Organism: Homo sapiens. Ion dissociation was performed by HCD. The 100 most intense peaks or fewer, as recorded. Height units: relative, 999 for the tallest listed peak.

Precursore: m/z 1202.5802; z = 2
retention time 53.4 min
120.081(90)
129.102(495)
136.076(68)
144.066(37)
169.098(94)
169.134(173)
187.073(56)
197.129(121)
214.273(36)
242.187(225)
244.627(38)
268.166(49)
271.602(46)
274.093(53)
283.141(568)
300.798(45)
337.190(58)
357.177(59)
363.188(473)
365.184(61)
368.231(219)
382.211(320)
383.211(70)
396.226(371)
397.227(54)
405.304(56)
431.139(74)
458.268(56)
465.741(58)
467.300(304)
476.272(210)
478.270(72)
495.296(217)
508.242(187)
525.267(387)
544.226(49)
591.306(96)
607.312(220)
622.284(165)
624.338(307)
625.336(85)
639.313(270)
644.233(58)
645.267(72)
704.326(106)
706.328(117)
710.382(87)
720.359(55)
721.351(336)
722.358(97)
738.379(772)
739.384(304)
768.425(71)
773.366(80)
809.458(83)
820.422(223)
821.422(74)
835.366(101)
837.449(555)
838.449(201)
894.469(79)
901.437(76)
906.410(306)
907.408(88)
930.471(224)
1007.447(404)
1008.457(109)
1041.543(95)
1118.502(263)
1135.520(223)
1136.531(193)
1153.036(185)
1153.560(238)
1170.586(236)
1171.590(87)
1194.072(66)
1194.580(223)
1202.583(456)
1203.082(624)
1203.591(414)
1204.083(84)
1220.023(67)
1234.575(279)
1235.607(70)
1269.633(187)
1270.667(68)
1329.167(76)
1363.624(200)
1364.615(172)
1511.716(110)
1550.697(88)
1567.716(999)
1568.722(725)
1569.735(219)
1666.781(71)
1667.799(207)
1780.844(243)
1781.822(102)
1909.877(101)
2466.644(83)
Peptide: VPANLENVGFEVQTAEDDLKTD
Probability: 0.99
Modifications: none | Chemical formula: C103H162N26O40 | Mass error: +0.7 ppm | Matched intensity: 81% | Protein: Complement component C6 (C6, P13671)
Matched peaks:
  120.081 imm F
  169.098 int(PA)
  169.134 a2
  197.129 b2
  242.187 int(LK)
  268.166 b3
  283.141 int(PAN)
  357.177 int(NLE)
  363.188 y3
  365.184 b4-17
  382.211 b4
  383.211 b4 iso1
  396.226 int(PANL)
  397.227 int(PANL) iso1
  431.139 int(AEDD)
  458.268 y4-18
  467.300 a5
  476.272 y4
  478.270 b5-17
  495.296 b5
  525.267 int(PANLE)
  591.306 y5
  607.312 b6-17
  624.338 b6
  625.336 b6 iso1
  639.313 int(PANLEN)
  706.328 y6
  710.382 a7
  720.359 b7-18
  721.351 b7-17
  722.358 b7-17 iso1
  738.379 b7
  739.384 b7 iso1
  809.458 a8
  820.422 b8-17
  821.422 b8-17 iso1
  835.366 y7
  837.449 b8
  838.449 b8 iso1
  894.469 b9
  906.410 y8
  907.408 y8 iso1
  1007.447 y9
  1008.457 y9 iso1
  1041.543 b10
  1118.502 y10-17
  1135.520 y10
  1136.531 y10 iso1
  1153.036 y21^2+
  1153.560 b11-17
  1170.586 b11
  1171.590 b11 iso1
  1194.072 prec-17^2+
  1202.583 prec^2+
  1203.082 prec^2+ iso1
  1203.591 prec^2+ iso2
  1204.083 prec^2+ iso3
  1234.575 y11
  1269.633 b12
  1363.624 y12
  1550.697 y14-17
  1567.716 y14
  1568.722 y14 iso1
  1569.735 y14 iso2
  1666.781 y15
  1780.844 y16
  1909.877 y17